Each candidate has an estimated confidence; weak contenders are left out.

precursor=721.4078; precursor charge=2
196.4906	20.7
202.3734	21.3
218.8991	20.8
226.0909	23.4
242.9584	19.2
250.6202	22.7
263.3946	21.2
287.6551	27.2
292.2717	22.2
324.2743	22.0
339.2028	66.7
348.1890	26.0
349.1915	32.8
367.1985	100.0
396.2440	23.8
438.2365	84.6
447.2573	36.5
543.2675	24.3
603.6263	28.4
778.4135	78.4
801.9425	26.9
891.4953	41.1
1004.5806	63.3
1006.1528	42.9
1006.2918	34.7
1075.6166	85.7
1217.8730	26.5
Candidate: (-17.03)-QAAIALLTMVVNSK
Probability: 0.90
PTMs: cyclisation to pyroglutamate on the N-terminus
Formula: C64H112N16O19S
Mass error: +0.0 ppm
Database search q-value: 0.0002
Source protein: Nuclear cap-binding protein complex subunit 1 (STO1, P34160)
Location: 93-106
Taxon: Saccharomyces cerevisiae
Neutral mass: 1440.801 Da
Fragment matches: 348.1890: y3, 447.2573: y4, 778.4135: y7, 891.4953: y8, 1004.5806: y9, 1075.6166: y10, 367.1985: b4, 438.2365: b5, 349.1915: b4-H2O, 339.2028: a4

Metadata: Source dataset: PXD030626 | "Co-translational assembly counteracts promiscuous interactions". Source species: Saccharomyces cerevisiae. Conditions of this sample: material: affinity pull-down eluate. Protease used: trypsin. Instrument: Orbitrap Fusion Lumos. Multiply charged fragments may be listed at their singly charged m/z, since the data were charge-deconvoluted.